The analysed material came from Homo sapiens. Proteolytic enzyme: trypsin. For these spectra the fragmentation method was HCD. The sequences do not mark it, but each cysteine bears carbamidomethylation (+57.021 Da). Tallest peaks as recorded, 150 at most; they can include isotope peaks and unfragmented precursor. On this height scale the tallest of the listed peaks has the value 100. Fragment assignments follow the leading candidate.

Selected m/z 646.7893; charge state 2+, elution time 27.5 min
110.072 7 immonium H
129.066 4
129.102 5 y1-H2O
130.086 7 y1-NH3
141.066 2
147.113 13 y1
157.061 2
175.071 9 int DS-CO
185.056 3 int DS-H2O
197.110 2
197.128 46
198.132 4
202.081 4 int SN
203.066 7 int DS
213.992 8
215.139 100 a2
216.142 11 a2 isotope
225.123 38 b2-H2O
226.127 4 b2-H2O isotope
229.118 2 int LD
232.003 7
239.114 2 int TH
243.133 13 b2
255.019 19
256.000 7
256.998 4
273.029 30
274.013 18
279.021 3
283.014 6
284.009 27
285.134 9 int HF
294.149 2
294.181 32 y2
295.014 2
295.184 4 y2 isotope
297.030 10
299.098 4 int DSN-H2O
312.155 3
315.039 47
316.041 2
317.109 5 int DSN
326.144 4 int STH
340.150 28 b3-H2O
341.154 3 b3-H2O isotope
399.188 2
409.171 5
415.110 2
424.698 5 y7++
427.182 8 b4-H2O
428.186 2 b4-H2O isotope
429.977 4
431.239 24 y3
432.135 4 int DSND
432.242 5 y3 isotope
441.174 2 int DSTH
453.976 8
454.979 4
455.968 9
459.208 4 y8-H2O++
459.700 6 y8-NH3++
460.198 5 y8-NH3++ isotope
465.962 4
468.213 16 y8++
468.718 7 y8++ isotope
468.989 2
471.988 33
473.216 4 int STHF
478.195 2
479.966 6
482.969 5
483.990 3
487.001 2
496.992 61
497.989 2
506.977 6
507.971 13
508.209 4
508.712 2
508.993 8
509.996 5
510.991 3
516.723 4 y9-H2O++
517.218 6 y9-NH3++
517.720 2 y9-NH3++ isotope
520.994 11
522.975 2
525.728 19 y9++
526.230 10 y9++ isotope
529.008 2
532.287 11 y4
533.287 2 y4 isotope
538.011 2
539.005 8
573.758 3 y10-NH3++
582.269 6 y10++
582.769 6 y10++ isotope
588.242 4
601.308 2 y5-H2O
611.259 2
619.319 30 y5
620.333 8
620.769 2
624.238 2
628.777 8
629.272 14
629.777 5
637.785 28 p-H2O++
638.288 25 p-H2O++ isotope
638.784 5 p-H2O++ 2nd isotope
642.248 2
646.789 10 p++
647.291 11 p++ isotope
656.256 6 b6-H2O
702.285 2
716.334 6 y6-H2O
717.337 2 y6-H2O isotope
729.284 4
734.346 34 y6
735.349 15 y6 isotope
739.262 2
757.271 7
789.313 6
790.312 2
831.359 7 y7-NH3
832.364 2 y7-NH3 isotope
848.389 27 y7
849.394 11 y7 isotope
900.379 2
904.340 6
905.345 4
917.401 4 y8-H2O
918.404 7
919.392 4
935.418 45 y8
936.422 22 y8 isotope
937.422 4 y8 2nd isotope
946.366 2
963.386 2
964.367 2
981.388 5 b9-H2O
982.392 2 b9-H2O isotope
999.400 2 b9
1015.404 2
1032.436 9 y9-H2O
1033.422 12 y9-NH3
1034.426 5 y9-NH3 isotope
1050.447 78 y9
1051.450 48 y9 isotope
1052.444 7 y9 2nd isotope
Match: ELDSNDSTHFK
Estimated probability: 0.99
Other possibilities: n/a
Modifications: none
Chemical formula: C54H81N15O22
Protein match: Centrosomal protein of 162 kDa (CEP162, Q5TB80)
Organism: Homo sapiens
Observed mass: 1291.564 Da
Stretches of unproven order: none